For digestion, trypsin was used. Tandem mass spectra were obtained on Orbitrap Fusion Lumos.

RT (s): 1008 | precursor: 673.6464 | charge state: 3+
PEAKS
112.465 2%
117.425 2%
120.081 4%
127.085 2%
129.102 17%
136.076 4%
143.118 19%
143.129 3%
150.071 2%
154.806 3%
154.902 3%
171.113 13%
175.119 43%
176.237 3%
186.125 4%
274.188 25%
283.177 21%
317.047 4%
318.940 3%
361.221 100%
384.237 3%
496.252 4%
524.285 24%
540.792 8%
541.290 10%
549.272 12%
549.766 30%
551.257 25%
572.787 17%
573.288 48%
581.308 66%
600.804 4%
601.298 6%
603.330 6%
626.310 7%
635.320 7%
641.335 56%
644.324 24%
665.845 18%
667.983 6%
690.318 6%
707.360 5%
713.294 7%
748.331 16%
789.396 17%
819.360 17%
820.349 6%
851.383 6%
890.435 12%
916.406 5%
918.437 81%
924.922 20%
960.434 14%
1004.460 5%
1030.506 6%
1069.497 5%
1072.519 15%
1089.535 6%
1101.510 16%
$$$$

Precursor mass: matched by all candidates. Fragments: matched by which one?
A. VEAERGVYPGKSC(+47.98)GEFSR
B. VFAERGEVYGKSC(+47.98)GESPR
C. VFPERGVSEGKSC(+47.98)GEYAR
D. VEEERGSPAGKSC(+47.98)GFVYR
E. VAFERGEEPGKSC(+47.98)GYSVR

Answer: E, VAFERGEEPGKSC(+47.98)GYSVR. Number of matched b and y ions: 2 for A, 5 for B, 2 for C, 3 for D and 19 for E.

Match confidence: 0.90
Peak annotations: 175.119 [y1], 274.188 [y2], 361.221 [y3], 524.285 [y4], 581.308 [y5], 1004.460 [y9], 1101.510 [y10], 551.257 [y10++], 851.383 [y15++], 924.922 [y16++], 960.434 [y17++], 171.113 [b2], 603.330 [b5], 789.396 [b7], 918.437 [b8], 1072.519 [b10], 600.804 [b11++], 644.324 [b12++], 748.331 [b14++], 916.406 [y16-NH3++], 635.320 [b12-H2O++], 143.118 [a2], 667.983 [precursor-NH3+++], 186.125 [internal GK], 283.177 [internal PGK], 120.081 [imm(F)], 136.076 [imm(Y)]